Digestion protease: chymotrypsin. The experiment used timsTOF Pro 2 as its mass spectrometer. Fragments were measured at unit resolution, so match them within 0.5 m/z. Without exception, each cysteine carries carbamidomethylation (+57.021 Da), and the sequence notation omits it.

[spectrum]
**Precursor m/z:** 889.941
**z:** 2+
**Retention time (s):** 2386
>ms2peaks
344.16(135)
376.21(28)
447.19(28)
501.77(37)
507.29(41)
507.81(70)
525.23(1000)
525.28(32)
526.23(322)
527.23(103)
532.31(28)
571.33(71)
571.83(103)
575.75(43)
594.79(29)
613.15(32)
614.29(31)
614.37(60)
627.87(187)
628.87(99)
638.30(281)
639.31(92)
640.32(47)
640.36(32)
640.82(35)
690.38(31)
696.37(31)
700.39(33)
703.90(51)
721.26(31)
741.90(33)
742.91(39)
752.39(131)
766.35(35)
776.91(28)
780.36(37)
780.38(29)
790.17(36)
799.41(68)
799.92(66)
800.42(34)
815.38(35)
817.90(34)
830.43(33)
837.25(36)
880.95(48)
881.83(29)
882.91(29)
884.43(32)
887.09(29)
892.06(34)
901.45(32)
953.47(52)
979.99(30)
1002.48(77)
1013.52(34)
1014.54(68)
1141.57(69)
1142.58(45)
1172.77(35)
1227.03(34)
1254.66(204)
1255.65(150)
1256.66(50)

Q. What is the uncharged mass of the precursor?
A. Take the m/z, subtract 1.00728, multiply what remains by 2, and you get 1777.867 Da.

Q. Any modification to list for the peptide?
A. Nope.

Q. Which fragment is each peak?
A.
y4: 525.23
y5 +L: 638.30
y6 +Q: 766.35
b4: 532.31
b6 +PA: 700.39
b9 +EAL: 1013.52
b10 +Q: 1141.57
b11 +L: 1254.66
b11^2: 627.87
p-18^2: 880.95
y5 iso1: 639.31
b10 iso1: 1142.58
b11 iso1: 1255.65

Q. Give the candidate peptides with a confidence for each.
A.
1. FLRDPAEALQLPMDY	99%

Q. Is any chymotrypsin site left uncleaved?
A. Missed sites: 3, after F1, L2 and L9.

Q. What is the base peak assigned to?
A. m/z 525.23 is identified as y4, representing the last 4 residues (PMDY), charge 1+.

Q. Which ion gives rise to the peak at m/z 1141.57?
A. Identity of m/z 1141.57: b10 - the first 10 residues (FLRDPAEALQ), charge 1+.

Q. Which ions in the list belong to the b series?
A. b4, b6, b9, b10 and b11.